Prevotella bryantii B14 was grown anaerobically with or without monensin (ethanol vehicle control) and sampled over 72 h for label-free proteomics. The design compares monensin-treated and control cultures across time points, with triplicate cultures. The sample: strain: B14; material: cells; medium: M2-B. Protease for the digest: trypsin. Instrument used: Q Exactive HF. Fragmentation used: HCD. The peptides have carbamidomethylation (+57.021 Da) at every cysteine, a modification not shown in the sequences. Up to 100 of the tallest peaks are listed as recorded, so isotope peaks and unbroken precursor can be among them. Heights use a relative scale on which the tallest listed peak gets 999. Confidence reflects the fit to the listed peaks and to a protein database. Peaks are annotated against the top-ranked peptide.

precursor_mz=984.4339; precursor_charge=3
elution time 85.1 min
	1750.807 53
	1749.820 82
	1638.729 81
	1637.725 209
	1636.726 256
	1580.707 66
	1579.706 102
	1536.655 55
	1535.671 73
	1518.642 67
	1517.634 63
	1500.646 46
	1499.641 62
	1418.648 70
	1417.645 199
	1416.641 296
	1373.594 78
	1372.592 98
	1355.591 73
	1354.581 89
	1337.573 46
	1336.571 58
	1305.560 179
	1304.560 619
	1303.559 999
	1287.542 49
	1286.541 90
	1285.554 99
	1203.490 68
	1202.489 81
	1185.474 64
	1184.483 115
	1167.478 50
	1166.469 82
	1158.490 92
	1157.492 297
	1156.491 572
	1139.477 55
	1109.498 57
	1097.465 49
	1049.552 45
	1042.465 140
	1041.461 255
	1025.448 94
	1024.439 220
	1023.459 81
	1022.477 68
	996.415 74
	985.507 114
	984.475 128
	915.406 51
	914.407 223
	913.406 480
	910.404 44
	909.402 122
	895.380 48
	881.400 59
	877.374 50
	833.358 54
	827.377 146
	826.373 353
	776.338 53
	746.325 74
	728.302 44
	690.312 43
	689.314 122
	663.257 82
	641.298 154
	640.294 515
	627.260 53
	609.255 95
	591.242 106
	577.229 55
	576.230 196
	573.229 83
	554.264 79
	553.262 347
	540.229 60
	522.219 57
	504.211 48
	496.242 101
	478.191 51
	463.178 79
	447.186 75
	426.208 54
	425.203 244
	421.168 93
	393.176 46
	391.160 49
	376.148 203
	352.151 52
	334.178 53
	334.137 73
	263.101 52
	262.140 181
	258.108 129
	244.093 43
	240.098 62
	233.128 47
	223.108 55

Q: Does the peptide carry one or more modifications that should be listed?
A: No, none.

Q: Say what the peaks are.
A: 262.140 (y2 +DK), 425.203 (y3 +Y), 496.242 (y4 +A), 553.262 (y5 +G), 640.294 (y6 +S), 826.373 (y7 +W), 913.406 (y8 +S), 1041.461 (y9 +Q), 1156.491 (y10 +D), 1303.559 (y11 +F), 1416.641 (y12 +I), 1579.706 (y13 +Y), 1636.726 (y14 +G), 1749.820 (y15 +L), 540.229 (b5), 627.260 (b6 +S), 1202.489 (b11), 1372.592 (b13 +LG), 1023.459 (y9-H2O), 1024.439 (y9-NH3), 1285.554 (y11-H2O), 1286.541 (y11-NH3), 258.108 (b3-H2O), 421.168 (b4-H2O), 522.219 (b5-H2O), 609.255 (b6-H2O), 1184.483 (b11-H2O), 1354.581 (b13-H2O), 1517.634 (b14-H2O), 244.093 (internal DQ), 263.101 (internal FD), 334.137 (internal TSY-H2O), 334.178 (internal LGY), 352.151 (internal TSY), 376.148 (internal PYD), 391.160 (internal FDQ), 447.186 (internal PYDA), 478.191 (internal FDQS), 576.230 (internal PYDAE), 689.314 (internal PYDAEL), 426.208 (y3+i), 554.264 (y5+i), 577.229 (internal PYDAE+i), 641.298 (y6+i), 690.312 (internal PYDAEL+i), 827.377 (y7+i), 914.407 (y8+i), 915.406 (y8+2i), 1025.448 (y9-NH3+i), 1042.465 (y9+i), 1157.492 (y10+i), 1158.490 (y10+2i), 1203.490 (b11+i), 1287.542 (y11-NH3+i), 1304.560 (y11+i), 1305.560 (y11+2i), 1355.591 (b13-H2O+i), 1373.594 (b13+i), 1417.645 (y12+i), 1418.648 (y12+2i), 1518.642 (b14-H2O+i), 1580.707 (y13+i), 1637.725 (y14+i), 1638.729 (y14+2i)

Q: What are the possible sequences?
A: STSYTSPYDAELGYIFDQSWSGAYDK (0.99)